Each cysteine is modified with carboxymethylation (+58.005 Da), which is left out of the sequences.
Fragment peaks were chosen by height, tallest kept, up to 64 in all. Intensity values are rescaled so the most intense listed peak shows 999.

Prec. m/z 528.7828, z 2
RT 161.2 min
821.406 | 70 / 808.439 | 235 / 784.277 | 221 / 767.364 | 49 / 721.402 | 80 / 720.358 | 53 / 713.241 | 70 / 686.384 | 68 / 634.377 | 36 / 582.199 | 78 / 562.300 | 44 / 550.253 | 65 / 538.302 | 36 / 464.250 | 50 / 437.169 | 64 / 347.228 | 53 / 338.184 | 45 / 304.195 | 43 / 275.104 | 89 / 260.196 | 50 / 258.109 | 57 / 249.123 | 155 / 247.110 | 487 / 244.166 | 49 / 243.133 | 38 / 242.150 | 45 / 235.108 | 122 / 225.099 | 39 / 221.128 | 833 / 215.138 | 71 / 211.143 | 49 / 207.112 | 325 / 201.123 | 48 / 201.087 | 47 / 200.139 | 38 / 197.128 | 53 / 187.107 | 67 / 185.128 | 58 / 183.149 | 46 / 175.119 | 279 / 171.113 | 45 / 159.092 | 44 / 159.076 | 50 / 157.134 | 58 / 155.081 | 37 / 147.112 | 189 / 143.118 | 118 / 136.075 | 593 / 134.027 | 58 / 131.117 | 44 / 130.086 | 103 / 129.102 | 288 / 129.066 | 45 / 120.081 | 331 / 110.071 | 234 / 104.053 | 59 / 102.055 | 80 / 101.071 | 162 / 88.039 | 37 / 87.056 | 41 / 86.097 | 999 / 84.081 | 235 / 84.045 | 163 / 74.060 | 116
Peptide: TFSSSSLSLK
Certainty: weak
Could also be: TFSSSSLSIK, weak
The sequence fits with Ile and with Leu.
Peaks accounted for (best match):
74.060  a1
84.081  imm K-NH3
86.097  imm L/I
120.081  imm F
129.102  y1-H2O
130.086  y1-NH3
147.112  y1
221.128  a2
249.123  b2
260.196  y2
347.228  y3
634.377  y6
721.402  y7
808.439  y8

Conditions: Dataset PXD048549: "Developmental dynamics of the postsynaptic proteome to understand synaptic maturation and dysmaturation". Organisms in this study: Callithrix jacchus and Mus musculus. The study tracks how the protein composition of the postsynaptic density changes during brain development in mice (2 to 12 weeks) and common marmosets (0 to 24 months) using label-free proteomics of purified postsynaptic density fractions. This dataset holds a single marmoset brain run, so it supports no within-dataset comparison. Sample conditions: health: normal; time: adult; extract: postsynaptic density fraction. The protease here was trypsin. Tandem mass spectra were obtained on Q Exactive HF-X by means of HCD fragmentation.